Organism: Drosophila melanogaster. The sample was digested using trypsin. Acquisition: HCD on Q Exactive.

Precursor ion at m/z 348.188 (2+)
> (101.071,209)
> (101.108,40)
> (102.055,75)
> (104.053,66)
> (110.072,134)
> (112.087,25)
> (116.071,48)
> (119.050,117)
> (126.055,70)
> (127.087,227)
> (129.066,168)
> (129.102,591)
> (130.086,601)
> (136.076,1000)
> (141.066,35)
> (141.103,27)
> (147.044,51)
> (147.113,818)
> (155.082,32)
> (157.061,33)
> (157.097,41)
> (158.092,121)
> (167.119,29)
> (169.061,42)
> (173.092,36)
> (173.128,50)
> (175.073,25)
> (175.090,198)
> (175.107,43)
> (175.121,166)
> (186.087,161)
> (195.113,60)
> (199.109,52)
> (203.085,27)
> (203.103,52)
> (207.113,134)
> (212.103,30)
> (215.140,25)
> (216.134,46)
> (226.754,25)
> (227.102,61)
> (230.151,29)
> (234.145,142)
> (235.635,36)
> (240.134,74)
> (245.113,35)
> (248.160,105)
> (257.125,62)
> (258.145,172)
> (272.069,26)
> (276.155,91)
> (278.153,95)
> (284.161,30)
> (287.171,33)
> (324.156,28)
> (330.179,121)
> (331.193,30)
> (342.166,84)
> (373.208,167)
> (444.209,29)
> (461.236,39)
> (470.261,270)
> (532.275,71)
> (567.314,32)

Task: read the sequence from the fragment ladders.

Precursor m/z 348.188 at 2+ works out to 694.361 Da neutral mass.

y series, C-terminal end first, starting from the mass of water plus a proton (19.018):
y1 147.113: +128.095 = K
y2 276.155: +129.042 = E
y3 373.208: +97.053 = P
y4 470.261: +97.053 = P
y5 567.314: +97.053 = P
What is left from the last y ion to MH+: 128.05 = maybe Q, or A + G; order not shown

Putting the steps together: [gap 128.05]PPPEK. This is not a full sequence.

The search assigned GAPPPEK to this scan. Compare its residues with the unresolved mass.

128.05 = GA (calculated 128.059)
Whole peptide: calculated 694.365 Da, measured 694.361.

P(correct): 90%
Annotation:
m/z 101.071: a2
m/z 101.108: K immonium
m/z 102.055: E immonium
m/z 129.066: b2
m/z 129.102: y1-H2O
m/z 130.086: y1-NH3
m/z 147.113: y1
m/z 235.635: y4^2
m/z 258.145: y2-H2O
m/z 276.155: y2
m/z 284.161: y5^2
m/z 324.156: internal PPE
m/z 373.208: y3
m/z 470.261: y4
m/z 567.314: y5